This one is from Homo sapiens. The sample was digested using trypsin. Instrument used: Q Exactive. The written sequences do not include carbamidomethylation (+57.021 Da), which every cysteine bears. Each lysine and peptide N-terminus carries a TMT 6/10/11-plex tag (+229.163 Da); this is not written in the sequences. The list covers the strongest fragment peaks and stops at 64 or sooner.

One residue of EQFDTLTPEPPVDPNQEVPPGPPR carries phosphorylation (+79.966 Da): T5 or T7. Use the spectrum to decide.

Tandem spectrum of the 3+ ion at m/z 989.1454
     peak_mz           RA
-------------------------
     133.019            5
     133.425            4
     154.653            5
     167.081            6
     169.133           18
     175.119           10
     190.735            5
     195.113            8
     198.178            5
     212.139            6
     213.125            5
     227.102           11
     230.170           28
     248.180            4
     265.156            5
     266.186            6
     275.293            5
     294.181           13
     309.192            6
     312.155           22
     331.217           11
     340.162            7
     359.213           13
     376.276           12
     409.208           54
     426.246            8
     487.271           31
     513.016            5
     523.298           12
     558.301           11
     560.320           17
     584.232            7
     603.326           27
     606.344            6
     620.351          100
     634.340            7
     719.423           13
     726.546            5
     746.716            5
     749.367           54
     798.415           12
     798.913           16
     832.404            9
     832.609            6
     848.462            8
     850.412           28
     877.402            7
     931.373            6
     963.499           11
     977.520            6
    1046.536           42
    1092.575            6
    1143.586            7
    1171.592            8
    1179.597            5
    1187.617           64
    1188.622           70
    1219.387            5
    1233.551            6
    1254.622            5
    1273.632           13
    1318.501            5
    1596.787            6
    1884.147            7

The site of modification is T7; the peptide is EQFDTLT[Phospho]PEPPVDPNQEVPPGPPR. The observation of b5 at 850.412 and b6 at 963.499 is consistent with T7 and inconsistent with T5.

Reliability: confident
Annotated peaks:
175.119,y1
195.113,int. PP
227.102,int. PE
230.170,whole tag
294.181,int. PPV
312.155,int. PVD
331.217,a1
340.162,int. PNQ
359.213,b1
409.208,int. PPVD
426.246,y4
487.271,b2
523.298,y5
603.326,y6-NH3
606.344,a3
620.351,y6
634.340,b3
719.423,y7
749.367,b4
798.415,y15^2
798.913,y15^2 isotope
832.404,b5-H2O
848.462,y8
850.412,b5
963.499,b6
1046.536,b7-H3PO4
1143.586,b8-H3PO4
1187.617,y11
1188.622,y11 isotope